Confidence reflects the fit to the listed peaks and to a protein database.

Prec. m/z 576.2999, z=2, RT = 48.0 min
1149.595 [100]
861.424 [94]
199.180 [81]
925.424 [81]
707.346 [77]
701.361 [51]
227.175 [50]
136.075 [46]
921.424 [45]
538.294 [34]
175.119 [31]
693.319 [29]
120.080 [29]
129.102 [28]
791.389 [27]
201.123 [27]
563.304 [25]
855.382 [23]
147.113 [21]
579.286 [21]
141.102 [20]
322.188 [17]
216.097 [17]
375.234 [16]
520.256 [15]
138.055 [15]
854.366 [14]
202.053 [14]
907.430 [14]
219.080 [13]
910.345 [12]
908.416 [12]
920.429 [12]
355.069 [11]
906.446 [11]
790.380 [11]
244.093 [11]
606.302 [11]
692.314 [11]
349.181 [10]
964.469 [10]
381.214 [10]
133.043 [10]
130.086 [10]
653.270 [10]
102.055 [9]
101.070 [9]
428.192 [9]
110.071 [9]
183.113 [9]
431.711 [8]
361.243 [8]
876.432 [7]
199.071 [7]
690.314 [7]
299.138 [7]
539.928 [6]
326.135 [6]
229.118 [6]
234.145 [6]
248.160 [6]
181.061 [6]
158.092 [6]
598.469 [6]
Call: LLAM(+15.99)QEQFR (99%)
Modifications: oxidation on M4; Monoisotopic mass: 1150.5805 Da; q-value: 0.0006; From protein: Spectrin alpha chain (alpha-Spec, P13395); Position in protein: 2027-2035; Taxon: Drosophila melanogaster; Observed mass: 1150.585 Da; Order taken from the database: E6-Q7
Ion assignments:
861.424  y7-CH4SO
199.180  a2
925.424  y7
707.346  y5
227.175  b2
175.119  y1
120.080  F immonium
579.286  y4
322.188  y2
854.366  y6
790.380  y6-CH4SO
102.055  E immonium
101.070  Q immonium
690.314  y5-NH3
158.092  y1-NH3

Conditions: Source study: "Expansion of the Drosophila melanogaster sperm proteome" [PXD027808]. Sample source (organism): Drosophila melanogaster. Sample details: strain: w1118; material: sperm from seminal vesicles; time: 7 days old; medium: cornmeal medium. Digestion protease: trypsin. MS instrument: Q Exactive.